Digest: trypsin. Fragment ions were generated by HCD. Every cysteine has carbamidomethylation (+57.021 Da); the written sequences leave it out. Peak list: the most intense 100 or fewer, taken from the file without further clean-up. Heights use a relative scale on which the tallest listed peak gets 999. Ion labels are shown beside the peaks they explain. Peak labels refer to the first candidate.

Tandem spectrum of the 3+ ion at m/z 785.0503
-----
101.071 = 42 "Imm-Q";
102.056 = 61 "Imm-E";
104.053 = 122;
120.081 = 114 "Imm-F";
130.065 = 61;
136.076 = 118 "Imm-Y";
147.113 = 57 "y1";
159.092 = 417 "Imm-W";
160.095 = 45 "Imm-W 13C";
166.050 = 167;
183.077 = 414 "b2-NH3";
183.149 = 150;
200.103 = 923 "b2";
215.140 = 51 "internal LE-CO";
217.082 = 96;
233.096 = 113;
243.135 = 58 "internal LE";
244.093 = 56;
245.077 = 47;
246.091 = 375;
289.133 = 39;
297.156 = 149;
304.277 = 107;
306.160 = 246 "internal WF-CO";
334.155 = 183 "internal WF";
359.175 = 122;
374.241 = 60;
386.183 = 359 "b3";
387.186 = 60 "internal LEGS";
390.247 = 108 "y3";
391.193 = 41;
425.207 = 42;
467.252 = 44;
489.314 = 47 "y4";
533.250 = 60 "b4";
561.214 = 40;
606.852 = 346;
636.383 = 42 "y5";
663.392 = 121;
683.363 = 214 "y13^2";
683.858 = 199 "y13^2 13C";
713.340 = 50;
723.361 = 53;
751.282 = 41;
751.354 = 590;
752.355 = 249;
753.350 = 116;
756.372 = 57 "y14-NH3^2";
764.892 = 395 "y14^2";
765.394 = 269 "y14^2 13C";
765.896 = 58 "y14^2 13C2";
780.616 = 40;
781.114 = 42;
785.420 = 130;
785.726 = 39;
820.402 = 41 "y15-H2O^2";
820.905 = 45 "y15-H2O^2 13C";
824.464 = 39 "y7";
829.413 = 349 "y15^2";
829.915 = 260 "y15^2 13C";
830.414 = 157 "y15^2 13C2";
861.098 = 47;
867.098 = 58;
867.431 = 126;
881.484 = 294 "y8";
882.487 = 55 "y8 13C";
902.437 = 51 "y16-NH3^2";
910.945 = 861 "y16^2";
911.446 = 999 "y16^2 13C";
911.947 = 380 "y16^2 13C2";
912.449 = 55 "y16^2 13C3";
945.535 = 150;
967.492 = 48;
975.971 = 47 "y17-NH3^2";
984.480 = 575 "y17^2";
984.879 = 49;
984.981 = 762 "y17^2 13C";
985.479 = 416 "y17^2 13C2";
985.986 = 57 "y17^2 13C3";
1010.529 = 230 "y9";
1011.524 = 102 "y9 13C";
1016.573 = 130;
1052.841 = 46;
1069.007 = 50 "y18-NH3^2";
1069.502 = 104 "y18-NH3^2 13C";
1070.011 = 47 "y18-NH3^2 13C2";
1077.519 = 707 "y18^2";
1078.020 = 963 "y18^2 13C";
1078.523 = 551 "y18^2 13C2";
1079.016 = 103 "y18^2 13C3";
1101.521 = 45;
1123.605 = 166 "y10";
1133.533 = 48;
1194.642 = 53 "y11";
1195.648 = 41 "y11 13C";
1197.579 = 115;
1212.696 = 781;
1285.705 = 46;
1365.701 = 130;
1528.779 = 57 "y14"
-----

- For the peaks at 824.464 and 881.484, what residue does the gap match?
  The spacing comes out at 57.020. That corresponds to glycine (G), residue mass 57.021.

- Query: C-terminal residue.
  K, lysine.

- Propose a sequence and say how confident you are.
  AQWFYEYGNALEGSTFVSRK
Probability correct: 0.99
Another precursor seems to contribute: MNLPVASQLIISER, charge 2, m/z 785.94; its peaks: b2 246.09, b3 359.18, y3 391.19, y8 945.54, y9 1016.57, y11 1212.70